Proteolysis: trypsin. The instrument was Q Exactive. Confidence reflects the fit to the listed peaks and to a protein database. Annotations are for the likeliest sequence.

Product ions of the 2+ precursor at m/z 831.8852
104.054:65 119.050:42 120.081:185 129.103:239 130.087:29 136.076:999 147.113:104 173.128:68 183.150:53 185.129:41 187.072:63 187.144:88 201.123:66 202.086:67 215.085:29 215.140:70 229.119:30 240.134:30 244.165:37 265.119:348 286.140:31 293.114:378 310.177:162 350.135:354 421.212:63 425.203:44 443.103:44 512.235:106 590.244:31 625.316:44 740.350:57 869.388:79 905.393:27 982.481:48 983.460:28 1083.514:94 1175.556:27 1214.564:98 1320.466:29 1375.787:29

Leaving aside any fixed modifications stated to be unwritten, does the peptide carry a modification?
Negative.

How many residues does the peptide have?
14 residues long.

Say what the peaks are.
147.113: y1
310.177: y2
425.203: y3
512.235: y4
625.316: y5
740.350: y6
869.388: y7
982.481: y8
1083.514: y9
1214.564: y10
293.114: b2
350.135: b3
129.103: y1-H2O
130.087: y1-NH3
265.119: a2
173.128: internal LS-CO
187.072: internal EG
187.144: internal TL-CO
201.123: internal LS
215.140: internal TL
229.119: internal DL
286.140: internal EGV
104.054: immonium M
136.076: immonium Y

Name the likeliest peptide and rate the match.
YEGVMTLEDLSDYK
Chance of being right: 0.99

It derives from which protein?
Glutathione hydrolase proenzyme (ggt, A0A0B7GPJ9, Treponema phagedenis), residues 276 to 289.

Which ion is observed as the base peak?
The ion immonium Y accounts for m/z 136.076: the immonium ion of tyrosine.

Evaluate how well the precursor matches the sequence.
Calculated m/z: 831.8820; error: +3.8 ppm.